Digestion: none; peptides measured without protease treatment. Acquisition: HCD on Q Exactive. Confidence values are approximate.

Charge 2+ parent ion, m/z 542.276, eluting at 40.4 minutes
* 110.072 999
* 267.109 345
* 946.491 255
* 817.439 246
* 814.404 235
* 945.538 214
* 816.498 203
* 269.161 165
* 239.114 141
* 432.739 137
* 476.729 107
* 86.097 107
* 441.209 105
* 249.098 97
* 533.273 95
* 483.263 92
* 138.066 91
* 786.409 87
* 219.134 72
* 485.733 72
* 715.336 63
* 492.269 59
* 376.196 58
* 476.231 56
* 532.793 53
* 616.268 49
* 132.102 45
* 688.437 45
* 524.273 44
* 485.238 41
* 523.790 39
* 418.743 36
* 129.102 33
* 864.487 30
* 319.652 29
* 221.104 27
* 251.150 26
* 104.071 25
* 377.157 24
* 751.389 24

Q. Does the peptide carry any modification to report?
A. No, none.

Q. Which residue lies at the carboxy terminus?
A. Leucine or isoleucine, symbol L/I.

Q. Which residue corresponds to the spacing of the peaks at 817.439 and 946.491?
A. The peaks are 129.052 apart, matching glutamate (E) with residue mass 129.043.

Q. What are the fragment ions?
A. 132.102 (y1), 817.439 (y7), 946.491 (y8), 267.109 (b2), 441.209 (b7^2), 476.729 (b8^2), 249.098 (b2-18), 239.114 (a2), 533.273 (p-18^2), 86.097 (imm L/I), 110.072 (imm H)

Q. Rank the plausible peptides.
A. HESERLEAL, 0.99

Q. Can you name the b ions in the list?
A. b2, b7 and b8.

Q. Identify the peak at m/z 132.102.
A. Identity of m/z 132.102: y1 - the last residue (L), charge 1+.

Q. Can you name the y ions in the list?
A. y1, y7 and y8.